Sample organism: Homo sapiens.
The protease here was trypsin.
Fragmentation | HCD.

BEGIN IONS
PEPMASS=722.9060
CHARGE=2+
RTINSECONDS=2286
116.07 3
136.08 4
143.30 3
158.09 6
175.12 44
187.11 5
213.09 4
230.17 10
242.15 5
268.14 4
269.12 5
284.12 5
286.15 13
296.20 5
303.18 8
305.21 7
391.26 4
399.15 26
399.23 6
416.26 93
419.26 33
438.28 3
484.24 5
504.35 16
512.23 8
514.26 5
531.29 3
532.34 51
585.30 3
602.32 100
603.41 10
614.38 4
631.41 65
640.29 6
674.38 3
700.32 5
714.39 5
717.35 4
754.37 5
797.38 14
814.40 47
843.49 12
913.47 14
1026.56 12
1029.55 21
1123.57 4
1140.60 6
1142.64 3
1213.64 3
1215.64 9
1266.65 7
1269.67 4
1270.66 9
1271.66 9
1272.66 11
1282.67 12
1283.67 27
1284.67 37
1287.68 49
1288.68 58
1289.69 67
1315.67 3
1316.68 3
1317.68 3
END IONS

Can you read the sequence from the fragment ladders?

In neutral form, the 2+ precursor at m/z 722.9060 has a mass of 1443.797 Da.

With water plus a proton (19.018) as the starting point, the y ladder from the C-terminus reads:
y1 175.12: +156.10 = R
y2 303.18: +128.06 = Q
y3 416.26: +113.08 = L/I
y4 531.29: +115.03 = D
y5 602.32: +71.03 = A
y6 717.35: +115.03 = D
y7 814.40: +97.05 = P
y8 913.47: +99.07 = V
y9 1026.56: +113.09 = L/I
Last y ion to whole peptide (MH+): 418.24 = N with the terminal +304.21

b series from the N-terminal end, starting value H+ (1.007):
b1 419.26: +418.25 = N with the terminal +304.21
b2 532.34: +113.08 = L/I
b3 631.41: +99.07 = V
b5 843.49: +212.08 = a gap (could be D + P, in either order)
b(n) 1029.55: +186.06 = a gap (could be W, or A + D, or E + G, in either order)
b(n) 1142.64: +113.09 = L/I
Spacing between the final b ion and MH+ minus water: 284.15 = a gap (could be Q + R, in either order)

Sequence matched: (+304.21)-NLVPDADIQR (theoretical mass 1443.801 Da). The steps do not tell L from I, so the letters chosen there are not shown by the ladders.

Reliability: 99%
Peak identities: 158.09 y1-NH3, 175.12 y1, 213.09 internal PD, 242.15 internal IQ, 284.12 internal PDA, 286.15 y2-NH3, 303.18 y2, 305.21 intact tag, 391.26 a1, 399.15 internal PDAD, 399.23 y3-NH3, 416.26 y3, 419.26 b1, 504.35 a2, 512.23 internal PDADI, 514.26 y4-NH3, 531.29 y4, 532.34 b2, 585.30 y5-NH3, 602.32 y5, 603.41 a3, 614.38 b3-NH3, 631.41 b3, 640.29 internal PDADIQ, 700.32 y6-NH3, 714.39 prec-NH3++, 717.35 y6, 797.38 y7-NH3, 814.40 y7, 843.49 b5, 913.47 y8, 1026.56 y9, 1029.55 b7, 1142.64 b8